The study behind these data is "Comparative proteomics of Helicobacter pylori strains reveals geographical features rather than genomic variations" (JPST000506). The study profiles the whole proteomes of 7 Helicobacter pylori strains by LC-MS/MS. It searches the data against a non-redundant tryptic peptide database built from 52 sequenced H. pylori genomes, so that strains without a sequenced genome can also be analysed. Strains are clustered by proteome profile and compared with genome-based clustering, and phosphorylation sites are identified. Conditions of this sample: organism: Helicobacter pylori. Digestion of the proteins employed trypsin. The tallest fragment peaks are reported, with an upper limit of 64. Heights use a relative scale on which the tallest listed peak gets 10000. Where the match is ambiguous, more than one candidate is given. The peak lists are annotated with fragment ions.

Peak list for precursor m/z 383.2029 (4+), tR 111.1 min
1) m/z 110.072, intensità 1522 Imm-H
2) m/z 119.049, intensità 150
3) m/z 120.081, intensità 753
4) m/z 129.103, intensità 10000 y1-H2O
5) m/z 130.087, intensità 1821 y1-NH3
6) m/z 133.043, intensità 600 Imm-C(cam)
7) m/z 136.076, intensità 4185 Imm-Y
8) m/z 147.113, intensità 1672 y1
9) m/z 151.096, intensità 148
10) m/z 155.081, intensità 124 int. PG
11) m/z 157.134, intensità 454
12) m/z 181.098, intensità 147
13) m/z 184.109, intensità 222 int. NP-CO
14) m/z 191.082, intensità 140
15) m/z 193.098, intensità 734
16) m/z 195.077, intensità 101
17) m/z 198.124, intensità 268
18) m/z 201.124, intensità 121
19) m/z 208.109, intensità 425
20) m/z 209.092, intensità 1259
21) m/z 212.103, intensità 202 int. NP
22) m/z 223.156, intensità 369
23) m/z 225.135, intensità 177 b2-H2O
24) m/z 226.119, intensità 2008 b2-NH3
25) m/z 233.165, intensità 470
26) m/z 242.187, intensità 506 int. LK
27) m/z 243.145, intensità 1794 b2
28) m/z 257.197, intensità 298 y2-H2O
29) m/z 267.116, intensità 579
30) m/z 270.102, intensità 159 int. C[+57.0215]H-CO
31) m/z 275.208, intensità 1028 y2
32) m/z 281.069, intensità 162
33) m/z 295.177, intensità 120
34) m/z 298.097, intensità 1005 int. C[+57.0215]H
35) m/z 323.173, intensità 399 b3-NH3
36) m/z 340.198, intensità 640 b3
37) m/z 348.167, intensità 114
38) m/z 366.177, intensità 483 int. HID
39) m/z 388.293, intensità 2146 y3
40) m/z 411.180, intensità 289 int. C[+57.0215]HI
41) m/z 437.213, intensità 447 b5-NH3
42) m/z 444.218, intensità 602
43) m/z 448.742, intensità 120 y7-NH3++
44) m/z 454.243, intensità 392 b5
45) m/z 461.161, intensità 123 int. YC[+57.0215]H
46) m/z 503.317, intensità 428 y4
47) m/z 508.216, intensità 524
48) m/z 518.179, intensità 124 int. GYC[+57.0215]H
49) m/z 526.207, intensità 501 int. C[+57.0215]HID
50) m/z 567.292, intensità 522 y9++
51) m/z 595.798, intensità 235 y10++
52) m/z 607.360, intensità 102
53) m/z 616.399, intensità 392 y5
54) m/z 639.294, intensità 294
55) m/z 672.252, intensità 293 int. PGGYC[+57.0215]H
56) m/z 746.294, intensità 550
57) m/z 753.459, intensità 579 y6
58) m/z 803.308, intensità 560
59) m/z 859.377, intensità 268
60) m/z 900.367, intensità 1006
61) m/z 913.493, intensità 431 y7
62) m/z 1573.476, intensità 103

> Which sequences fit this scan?
KNPGGYC[+57.0215]HIDLKK (99%)

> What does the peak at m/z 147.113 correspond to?
The m/z 147.113 peak is y1, meaning the last residue (K), charge 1+.

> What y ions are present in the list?
y1, y2, y3, y4, y5, y6, y7, y9 and y10.

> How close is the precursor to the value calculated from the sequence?
Expected m/z 383.2028; deviation +0.3 ppm.

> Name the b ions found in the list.
b2, b3 and b5.